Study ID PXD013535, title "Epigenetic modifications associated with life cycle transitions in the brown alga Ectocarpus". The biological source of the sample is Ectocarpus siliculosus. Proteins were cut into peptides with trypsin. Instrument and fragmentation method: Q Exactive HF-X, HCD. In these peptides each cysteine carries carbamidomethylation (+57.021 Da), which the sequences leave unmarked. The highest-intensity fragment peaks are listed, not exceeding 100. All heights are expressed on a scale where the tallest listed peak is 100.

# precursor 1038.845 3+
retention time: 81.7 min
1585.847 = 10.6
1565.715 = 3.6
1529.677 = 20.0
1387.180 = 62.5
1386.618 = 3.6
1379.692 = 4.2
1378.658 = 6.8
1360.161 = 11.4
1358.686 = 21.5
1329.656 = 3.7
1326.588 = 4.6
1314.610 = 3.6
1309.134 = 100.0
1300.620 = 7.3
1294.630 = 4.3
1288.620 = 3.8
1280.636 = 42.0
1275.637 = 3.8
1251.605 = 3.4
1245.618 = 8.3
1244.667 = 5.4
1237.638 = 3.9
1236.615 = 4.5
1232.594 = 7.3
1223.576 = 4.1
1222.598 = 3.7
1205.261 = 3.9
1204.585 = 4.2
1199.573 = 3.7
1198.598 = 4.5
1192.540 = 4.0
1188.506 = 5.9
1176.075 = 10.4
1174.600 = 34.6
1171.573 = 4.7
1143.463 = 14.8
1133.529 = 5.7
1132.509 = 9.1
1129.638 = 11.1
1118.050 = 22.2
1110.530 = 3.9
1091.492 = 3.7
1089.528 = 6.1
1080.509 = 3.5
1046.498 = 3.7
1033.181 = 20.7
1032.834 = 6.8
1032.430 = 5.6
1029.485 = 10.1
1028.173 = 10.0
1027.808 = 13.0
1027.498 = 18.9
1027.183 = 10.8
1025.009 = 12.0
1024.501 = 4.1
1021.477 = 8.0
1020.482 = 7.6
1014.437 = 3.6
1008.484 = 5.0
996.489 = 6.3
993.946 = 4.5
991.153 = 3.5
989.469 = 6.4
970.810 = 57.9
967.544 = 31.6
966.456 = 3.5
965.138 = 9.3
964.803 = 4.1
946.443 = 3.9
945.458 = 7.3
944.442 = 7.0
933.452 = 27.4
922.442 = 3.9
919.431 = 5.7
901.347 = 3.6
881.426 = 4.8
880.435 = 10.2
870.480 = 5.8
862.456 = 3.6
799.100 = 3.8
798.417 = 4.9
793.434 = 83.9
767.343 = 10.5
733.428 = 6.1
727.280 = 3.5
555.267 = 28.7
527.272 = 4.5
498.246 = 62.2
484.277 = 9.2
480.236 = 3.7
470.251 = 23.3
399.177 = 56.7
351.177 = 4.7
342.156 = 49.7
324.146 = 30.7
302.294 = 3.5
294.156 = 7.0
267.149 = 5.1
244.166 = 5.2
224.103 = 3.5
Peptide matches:
* GFHGVGPDLGEANYDWRNPVAEVFIARQ	highly likely
Modifications: none
Neutral mass: 3113.513 Da
Marked peaks: 733.428 = y6, 1129.638 = y10, 1585.847 = y13, 793.434 = y13^2, 1025.009 = y17^2, 1089.528 = y18^2, 1118.050 = y19^2, 1174.600 = y20^2, 1280.636 = y22^2, 1309.134 = y23^2, 1358.686 = y24^2, 1387.180 = y25^2, 970.810 = y26^3, 342.156 = b3, 399.177 = b4, 498.246 = b5, 555.267 = b6, 767.343 = b8, 880.435 = b9, 1529.677 = b15, 1091.492 = b20^2, 1314.610 = b24^2, 1223.576 = y21-NH3^2, 1300.620 = y23-NH3^2, 1378.658 = y25-NH3^2, 324.146 = b3-H2O, 480.236 = b5-H2O, 919.431 = b10-H2O, 1232.594 = b23-NH3^2, 470.251 = a5, 527.272 = a6, 1032.834 = parent-H2O^3, 1033.181 = parent-NH3^3, 294.156 = HGV internal, 351.177 = HGVG internal